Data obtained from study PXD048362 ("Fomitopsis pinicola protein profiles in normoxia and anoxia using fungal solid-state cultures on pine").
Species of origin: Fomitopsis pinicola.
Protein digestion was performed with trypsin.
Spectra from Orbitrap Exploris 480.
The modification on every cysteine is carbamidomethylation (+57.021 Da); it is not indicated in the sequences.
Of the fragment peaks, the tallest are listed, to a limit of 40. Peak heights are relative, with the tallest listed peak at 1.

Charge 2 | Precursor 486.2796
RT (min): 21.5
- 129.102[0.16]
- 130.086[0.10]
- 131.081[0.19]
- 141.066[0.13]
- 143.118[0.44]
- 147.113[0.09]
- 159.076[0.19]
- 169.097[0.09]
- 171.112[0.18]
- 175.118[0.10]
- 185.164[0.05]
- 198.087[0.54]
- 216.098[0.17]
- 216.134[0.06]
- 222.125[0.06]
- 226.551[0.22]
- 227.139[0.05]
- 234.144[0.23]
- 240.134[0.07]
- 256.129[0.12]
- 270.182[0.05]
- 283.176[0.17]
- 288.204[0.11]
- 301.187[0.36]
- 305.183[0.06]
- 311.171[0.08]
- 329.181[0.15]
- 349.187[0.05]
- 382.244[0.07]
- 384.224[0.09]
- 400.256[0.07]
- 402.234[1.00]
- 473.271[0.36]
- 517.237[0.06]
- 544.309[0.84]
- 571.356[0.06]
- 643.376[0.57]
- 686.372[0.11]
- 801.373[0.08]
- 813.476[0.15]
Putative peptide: GTGLVAAPASK
Estimated probability: 99%
Other possibilities: none found
Modified residues: none
Molecular formula: C42H74N12O14
Theoretical neutral mass: 970.5447 Da
Precursor mass error: -0.1 ppm
Share of listed intensity explained: 84%
Precursor neutral mass: 970.545 Da
Fragment matches:
y1-H2O+ 129.102
y1-NH3+ 130.086
a2+ 131.081
b2-H2O+ 141.066
GL-CO internal 143.118
y1+ 147.113
b2+ 159.076
AP internal 169.097
GL internal 171.112
b3-H2O+ 198.087
b3+ 216.098
y2-H2O+ 216.134
y2+ 234.144
AAP internal 240.134
PAS internal 256.129
GLV internal 270.182
a4+ 301.187
y3+ 305.183
b4-H2O+ 311.171
b4+ 329.181
y4-H2O+ 384.224
y4+ 402.234
y5+ 473.271
y6+ 544.309
y7+ 643.376
y9+ 813.476